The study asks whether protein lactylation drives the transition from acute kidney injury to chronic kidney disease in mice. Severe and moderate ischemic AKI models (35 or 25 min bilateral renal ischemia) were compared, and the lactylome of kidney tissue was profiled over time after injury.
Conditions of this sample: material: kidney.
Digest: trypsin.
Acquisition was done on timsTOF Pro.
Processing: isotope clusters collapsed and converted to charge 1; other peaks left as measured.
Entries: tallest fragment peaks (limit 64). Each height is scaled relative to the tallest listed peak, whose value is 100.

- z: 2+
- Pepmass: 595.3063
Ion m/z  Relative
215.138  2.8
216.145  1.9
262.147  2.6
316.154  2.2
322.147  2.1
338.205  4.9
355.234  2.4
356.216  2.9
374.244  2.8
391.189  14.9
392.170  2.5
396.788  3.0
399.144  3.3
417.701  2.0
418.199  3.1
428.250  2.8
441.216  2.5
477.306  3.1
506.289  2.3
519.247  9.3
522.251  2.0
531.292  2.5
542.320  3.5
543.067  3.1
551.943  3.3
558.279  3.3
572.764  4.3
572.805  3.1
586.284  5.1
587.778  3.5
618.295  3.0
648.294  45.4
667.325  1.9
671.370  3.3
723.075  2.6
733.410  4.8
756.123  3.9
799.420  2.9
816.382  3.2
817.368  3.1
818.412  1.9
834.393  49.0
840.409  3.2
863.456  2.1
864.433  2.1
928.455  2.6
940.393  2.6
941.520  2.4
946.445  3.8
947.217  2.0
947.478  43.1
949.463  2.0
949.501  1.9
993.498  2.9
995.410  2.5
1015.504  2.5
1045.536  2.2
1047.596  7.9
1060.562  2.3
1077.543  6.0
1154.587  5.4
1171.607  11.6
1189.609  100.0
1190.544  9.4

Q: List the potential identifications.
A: {"K[hydroxyisobutyryl]VVEEQESR": "90%"}

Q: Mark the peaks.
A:
y2+ 262.147
y3+ 391.189
y4+ 519.247
b4+ 542.320
y5+ 648.294
b5+ 671.370
b6+ 799.420
b7+ 928.455
b8+ 1015.504
prec+ 1189.609

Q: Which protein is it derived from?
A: Complement C4-B (C4b, P01029), residues 1451 to 1459.

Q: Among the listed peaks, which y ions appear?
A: y2, y3, y4 and y5.

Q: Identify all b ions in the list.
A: b4, b5, b6, b7 and b8.

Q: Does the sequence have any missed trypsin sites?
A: It has none.